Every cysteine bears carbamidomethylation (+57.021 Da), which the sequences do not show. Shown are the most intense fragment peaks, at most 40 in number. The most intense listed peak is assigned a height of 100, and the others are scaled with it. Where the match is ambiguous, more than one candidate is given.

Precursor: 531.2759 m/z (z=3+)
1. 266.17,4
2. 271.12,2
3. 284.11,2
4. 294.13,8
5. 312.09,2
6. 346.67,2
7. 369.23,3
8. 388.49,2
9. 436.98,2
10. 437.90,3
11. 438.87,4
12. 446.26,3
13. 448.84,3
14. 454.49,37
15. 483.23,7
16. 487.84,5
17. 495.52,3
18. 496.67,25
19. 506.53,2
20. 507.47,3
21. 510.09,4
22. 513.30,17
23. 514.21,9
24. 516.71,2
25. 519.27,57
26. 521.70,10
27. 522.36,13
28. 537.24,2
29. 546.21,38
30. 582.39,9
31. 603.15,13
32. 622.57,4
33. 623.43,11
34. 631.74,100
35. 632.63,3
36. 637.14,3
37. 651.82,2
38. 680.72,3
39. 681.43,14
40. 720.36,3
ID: ETVGNVTDNK[Label:13C(6)15N(2)]ELEK[Label:13C(6)15N(2)]
Confidence: 99%
Next best: none
Modified residues: a heavy SILAC label on K10 and a heavy SILAC label on K14 | Monoisotopic mass: 1590.8072 Da | Error: -0.8 ppm | Explained intensity: 57% | Bond coverage: 7 of 13 | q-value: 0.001 | Protein: UPF0337 protein SAV1625 (SAV1625, Q99TM4) | Measured neutral mass: 1590.806 Da | Stretches of unproven order: E1-T2, D8-L12, E13-K14
Fragment annotation: 284.11 y2 | 446.26 y7²⁺ | 496.67 y8²⁺ | 546.21 y9²⁺ | 603.15 y10²⁺ | 631.74 y11²⁺ | 681.43 y12²⁺ | 454.49 y12³⁺ | 266.17 y2-H2O | 483.23 b5-H2O | 582.39 b6-H2O

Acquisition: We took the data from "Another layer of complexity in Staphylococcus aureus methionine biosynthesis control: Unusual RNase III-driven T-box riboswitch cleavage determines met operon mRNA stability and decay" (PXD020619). The analysed material came from Staphylococcus aureus subsp. aureus str. Newman. Glass-bead lysis, TCEP reduction, iodoacetamide alkylation, tryptic in-solution digest, C18 ZipTip desalting; nanoLC (20 cm C18, 180 min acetonitrile gradient) on Orbitrap Elite/Velos Pro, full scan at 60,000 resolution, top-20 CID MS/MS in ion trap. Digestion of the proteins employed trypsin. Fragmented using CID. MS2 resolution: low (0.5 m/z tolerance).